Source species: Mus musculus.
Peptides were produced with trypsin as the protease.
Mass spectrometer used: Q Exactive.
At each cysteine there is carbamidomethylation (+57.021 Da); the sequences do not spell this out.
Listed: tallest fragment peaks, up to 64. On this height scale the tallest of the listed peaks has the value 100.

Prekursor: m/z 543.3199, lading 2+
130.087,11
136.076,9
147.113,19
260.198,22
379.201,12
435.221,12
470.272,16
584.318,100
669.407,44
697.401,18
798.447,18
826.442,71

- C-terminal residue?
  Lysine, i.e. K.

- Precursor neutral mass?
  Mass (neutral) 1084.625 Da, computed as (m/z − 1.00728) × 2.

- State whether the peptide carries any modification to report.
  Nope.

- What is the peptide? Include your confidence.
  RALENIELK (very strong)

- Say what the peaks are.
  {"y1-17": 130.087, "y1": 147.113, "y2": 260.198, "b4": 470.272, "b5": 584.318, "a6": 669.407, "b6": 697.401, "a7": 798.447, "b7": 826.442}

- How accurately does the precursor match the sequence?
  The theoretical m/z is 543.3193, which gives an error of +1.1 ppm.

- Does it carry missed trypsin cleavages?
  Yes: after R1 (1 in all).